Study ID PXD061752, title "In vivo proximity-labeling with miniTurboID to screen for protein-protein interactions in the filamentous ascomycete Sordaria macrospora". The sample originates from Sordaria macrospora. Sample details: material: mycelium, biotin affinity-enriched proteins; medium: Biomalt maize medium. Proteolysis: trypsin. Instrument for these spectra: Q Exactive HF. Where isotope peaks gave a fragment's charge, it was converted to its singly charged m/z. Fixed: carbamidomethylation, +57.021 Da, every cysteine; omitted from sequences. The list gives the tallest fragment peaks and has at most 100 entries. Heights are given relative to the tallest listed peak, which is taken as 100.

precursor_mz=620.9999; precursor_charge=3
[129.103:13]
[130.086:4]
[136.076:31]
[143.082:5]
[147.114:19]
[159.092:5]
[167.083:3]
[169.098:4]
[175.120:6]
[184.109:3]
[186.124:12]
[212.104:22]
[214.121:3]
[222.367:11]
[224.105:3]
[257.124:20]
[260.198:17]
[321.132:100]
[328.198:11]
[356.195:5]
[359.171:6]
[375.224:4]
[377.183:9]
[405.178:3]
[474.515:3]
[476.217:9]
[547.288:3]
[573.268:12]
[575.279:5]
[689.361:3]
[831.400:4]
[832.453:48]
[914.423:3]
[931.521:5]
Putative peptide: AANVPSGYAVVPNFVDLK
ID confidence: 0.99
PTMs: none; Formula: C86H133N21O25; Calculated monoisotopic mass: 1859.9781 Da; Neutral mass: 1859.978 Da; Order taken from the database: P5-A9, P12-V15
Assigned peaks:
m/z 832.453: y(7)
m/z 136.076: Imm-Y
m/z 257.124: b(3)
m/z 147.114: y(1)
m/z 260.198: y(2)
m/z 129.103: y(1)-H2O
m/z 573.268: internal PNFVD
m/z 328.198: a(4)
m/z 476.217: internal NFVD
m/z 359.171: internal PNF
m/z 575.279: internal PSGYAV
m/z 356.195: b(4)
m/z 143.082: b(2)
m/z 931.521: y(8)
m/z 831.400: b(9)
m/z 130.086: y(1)-NH3
m/z 375.224: y(3)
m/z 405.178: internal PSGY